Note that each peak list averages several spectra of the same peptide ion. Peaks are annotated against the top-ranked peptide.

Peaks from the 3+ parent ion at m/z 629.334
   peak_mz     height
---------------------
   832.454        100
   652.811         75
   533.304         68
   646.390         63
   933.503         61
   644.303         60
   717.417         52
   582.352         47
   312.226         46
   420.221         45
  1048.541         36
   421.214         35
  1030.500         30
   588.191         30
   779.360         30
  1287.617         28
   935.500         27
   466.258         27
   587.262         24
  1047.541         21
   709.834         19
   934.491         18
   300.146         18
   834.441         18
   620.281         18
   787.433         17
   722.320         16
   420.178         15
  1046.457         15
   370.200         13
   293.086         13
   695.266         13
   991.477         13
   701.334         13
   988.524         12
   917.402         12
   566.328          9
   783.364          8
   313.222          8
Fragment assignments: y3 = 420.221 | y4 = 533.304 | y5 = 646.390 | y6 = 717.417 | y7 = 832.454 | y8 = 933.503 | y9 = 1047.541 | y11++ = 652.811 | y12++ = 709.834 | b3 = 312.226 | b6 = 582.352 | y9-NH3 = 1030.500 | y11-NH3 = 1287.617 | y11-NH3++ = 644.303 | y12-NH3++ = 701.334 | y14-NH3++ = 779.360 | internal VVGN = 370.200 | y8 13C = 934.491
Top candidate: VLVVGNPC(cam)NTN(deam)ALIC(cam)LK
Probability correct: 0.99
Chemical formula: C81H140N22O25S2
Theoretical neutral mass: 1884.9801 Da
Bonds covered: 10 of 16
Species: Zea mays
Order not fixed by the main ion series: V1-V3, V4-G5, P7-C8, C15-K17

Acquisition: The sample was obtained from Zea mays. Fragmentation type: CID.